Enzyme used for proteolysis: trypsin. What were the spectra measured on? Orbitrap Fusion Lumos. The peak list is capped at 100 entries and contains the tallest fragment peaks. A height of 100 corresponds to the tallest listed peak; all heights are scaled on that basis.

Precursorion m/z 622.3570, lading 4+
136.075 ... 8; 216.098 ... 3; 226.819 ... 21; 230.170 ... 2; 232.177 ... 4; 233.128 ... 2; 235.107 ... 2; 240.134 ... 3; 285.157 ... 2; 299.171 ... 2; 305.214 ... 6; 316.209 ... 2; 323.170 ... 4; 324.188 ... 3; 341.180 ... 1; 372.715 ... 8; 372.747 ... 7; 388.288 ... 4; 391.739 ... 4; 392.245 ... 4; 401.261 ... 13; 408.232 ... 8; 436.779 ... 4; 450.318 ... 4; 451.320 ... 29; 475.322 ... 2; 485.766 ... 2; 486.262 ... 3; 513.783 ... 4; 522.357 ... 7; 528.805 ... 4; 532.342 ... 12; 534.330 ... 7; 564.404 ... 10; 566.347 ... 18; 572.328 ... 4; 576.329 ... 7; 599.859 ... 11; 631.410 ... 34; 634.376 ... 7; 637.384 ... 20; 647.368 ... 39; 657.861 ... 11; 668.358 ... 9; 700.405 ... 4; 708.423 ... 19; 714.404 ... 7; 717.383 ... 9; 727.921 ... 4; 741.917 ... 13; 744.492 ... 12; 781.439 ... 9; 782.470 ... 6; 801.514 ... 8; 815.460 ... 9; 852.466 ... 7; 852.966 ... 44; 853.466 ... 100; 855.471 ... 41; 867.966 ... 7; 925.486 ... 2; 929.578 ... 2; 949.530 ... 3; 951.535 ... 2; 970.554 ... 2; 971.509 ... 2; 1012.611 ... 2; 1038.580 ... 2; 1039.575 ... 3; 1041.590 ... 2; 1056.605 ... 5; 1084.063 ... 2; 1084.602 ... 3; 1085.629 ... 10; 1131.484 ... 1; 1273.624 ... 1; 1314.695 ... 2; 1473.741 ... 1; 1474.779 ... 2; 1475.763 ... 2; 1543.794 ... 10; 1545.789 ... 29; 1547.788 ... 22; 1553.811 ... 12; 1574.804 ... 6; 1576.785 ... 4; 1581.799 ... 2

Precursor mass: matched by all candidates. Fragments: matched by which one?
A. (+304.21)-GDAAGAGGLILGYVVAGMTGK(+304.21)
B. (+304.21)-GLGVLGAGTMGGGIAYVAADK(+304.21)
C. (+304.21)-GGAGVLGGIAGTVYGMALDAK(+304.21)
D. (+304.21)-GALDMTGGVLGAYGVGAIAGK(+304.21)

B, namely (+304.21)-GLGVLGAGTMGGGIAYVAADK(+304.21). Matches among the b and y ions: 2 for A, 12 for B, 4 for C and 2 for D.

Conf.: 90%
Fragment matches: 631.410 b(4), 451.320 y(1), 637.384 y(3), 708.423 y(4), 566.347 y(2), 532.342 b(3), 744.492 b(5), 136.075 Y immonium, 801.514 b(6), 305.214 intact tag, 970.554 y(6), 929.578 b(8), 1041.590 y(7), 475.322 b(2), 299.171 LGAG internal, 1012.611 b(9)-H2O, 285.157 GGGI internal